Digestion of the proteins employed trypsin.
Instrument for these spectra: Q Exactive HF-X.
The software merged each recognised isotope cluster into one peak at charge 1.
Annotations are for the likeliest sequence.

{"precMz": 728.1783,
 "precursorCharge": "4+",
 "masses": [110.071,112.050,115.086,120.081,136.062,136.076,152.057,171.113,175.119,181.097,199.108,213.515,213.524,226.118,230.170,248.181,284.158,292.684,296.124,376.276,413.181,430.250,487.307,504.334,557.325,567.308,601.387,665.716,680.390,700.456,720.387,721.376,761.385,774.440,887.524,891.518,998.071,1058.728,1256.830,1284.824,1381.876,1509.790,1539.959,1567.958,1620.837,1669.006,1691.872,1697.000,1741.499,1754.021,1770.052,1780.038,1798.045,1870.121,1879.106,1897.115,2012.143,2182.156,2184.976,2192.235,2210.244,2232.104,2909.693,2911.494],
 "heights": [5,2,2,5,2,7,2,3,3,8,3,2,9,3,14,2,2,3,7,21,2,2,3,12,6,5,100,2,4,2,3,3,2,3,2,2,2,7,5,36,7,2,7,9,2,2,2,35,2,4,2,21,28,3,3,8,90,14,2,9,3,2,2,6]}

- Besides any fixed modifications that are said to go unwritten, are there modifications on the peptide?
  Yes. Reportable: a TMT 6/10/11-plex tag on the N-terminus, a TMT 6/10/11-plex tag on K1, a TMT 6/10/11-plex tag on K2 and a TMT 6/10/11-plex tag on K17.

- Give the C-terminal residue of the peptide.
  Lysine (K)

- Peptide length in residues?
  Peptide length = 17 residues.

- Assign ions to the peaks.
  y1 +K[TMT6plex] 376.276
y2 +Q 504.334
y3 +P 601.387
y4 +V 700.456
b3 +[TMT6plex]-K[TMT6plex]K[TMT6plex]N 1058.728
b5 +PE 1284.824
b6 +P 1381.876
b7 +W 1567.958
b8 +E 1697.000
b9 +T 1798.045
b10 +V 1897.115
b11 +D 2012.143
b13 +PT 2210.244
y2-NH3 487.307
y3-NH3(2+) 292.684
b9-H2O 1780.038
b10-H2O 1879.106
b11-NH3(2+) 998.071
b13-H2O 2192.235
a5 1256.830
a7 1539.959
a8 1669.006
a9 1770.052
precursor 2909.693
internal-PT-CO 171.113
internal-PT-H2O 181.097
internal-PT 199.108
internal-PQ 226.118
internal-EPW 413.181
whole tag 230.170

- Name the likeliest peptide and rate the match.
  1. [TMT6plex]-K[TMT6plex]K[TMT6plex]NPEPWETVDPTVPQK[TMT6plex] (0.99)

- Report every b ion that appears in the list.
  b3, b5, b6, b7, b8, b9, b10, b11 and b13.

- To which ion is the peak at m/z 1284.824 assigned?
  Peak at m/z 1284.824, assigned b5: the first 5 residues (KKNPE), charge 1+.

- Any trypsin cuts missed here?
  Number missed: 2, directly after K1 and K2.